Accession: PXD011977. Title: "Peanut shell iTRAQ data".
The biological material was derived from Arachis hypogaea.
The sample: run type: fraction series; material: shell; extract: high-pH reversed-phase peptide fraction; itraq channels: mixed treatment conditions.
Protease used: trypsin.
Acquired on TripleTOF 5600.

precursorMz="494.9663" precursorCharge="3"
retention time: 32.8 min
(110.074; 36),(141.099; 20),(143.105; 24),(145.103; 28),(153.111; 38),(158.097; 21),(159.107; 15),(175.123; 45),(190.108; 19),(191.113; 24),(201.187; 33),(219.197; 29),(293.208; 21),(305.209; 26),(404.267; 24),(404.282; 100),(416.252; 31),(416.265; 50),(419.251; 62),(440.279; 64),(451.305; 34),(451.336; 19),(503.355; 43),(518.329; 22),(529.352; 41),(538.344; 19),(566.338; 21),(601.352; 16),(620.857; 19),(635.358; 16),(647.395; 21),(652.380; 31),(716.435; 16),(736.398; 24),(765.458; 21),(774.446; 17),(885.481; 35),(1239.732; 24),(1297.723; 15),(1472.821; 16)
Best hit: (+304.21)-NVTVLNLLHR
Probability correct: 0.99
Modified residues: an iTRAQ 8-plex tag on the N-terminus; Chemical formula: C59[13C]7H115N20[15N]O17; Precursor mass error: -14.4 ppm; Cleavages seen: 5 of 9; Order not shown by the fragments: T3-V4, L7-R10
What each peak is:
mz,ion
110.074,imm H
305.209,whole tag
419.251,b1
518.329,b2
538.344,y4
601.352,b3-H2O
635.358,y5-NH3
652.380,y5
765.458,y6